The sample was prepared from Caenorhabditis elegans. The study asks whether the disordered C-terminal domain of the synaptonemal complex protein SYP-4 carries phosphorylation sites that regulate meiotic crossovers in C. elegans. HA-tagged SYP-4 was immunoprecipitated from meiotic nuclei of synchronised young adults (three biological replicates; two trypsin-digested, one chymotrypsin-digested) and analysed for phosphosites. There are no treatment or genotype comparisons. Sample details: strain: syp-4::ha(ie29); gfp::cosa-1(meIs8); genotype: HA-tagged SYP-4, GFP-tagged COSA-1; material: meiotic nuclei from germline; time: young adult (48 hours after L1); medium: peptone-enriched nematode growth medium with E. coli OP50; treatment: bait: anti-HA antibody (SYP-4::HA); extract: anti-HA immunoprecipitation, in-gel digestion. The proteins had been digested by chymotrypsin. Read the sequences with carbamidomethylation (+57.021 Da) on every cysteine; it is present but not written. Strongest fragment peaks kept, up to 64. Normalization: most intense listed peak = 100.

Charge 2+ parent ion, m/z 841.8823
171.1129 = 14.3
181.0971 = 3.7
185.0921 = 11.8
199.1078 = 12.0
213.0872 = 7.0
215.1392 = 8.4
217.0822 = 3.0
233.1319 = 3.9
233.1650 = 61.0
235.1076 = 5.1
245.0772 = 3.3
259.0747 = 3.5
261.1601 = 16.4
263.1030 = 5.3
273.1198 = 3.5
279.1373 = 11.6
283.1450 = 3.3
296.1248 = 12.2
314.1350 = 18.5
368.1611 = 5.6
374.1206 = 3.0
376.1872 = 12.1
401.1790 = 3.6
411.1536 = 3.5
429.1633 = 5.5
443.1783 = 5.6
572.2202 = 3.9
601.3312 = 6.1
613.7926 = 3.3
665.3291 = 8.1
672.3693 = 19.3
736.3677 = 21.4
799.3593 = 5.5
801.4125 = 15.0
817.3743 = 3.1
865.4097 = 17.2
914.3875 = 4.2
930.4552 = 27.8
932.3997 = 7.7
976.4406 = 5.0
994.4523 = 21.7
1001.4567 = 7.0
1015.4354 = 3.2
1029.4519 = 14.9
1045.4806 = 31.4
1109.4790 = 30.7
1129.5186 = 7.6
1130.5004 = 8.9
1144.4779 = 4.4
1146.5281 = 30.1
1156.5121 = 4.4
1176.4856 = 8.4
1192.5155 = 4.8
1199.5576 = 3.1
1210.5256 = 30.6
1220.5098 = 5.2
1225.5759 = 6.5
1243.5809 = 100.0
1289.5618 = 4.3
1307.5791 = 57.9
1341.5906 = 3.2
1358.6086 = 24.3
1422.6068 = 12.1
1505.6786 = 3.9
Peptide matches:
  IFDPTDEEARTEM[Oxidation]L, near certain, 99%
Chemical formula: C71H111N17O28S | Calculated monoisotopic mass: 1681.7505 Da | Explained intensity: 77% | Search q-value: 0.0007 | Source protein: Hydroxyacid-oxoacid transhydrogenase, mitochondrial (hphd-1, Q9U2M4) | Residues: 295-308 | Neutral mass: 1681.750 Da | Specificity: one end was not made by the enzyme | Residues the ladder does not order: I1-F2, R10-E12, M13-L14
Identified fragments: y2-CH4SO 215.1392, a2 233.1650, b2 261.1601, y2 279.1373, DPT-H2O internal 296.1248, DPT internal 314.1350, DEE internal 374.1206, b3 376.1872, DPTD internal 429.1633, PTDE internal 443.1783, PTDEE internal 572.2202, y5-CH4SO 601.3312, y5 665.3291, y6-CH4SO 672.3693, y6 736.3677, y7-CH4SO 801.4125, y7 865.4097, y8-CH4SO 930.4552, y8-H2O 976.4406, y8 994.4523, y9-CH4SO 1045.4806, y9 1109.4790, y10-CH4SO 1146.5281, y10-H2O 1192.5155, y10 1210.5256, y11-CH4SO 1243.5809, y11-H2O 1289.5618, y11 1307.5791, y12-CH4SO 1358.6086, y12 1422.6068, y13-CH4SO 1505.6786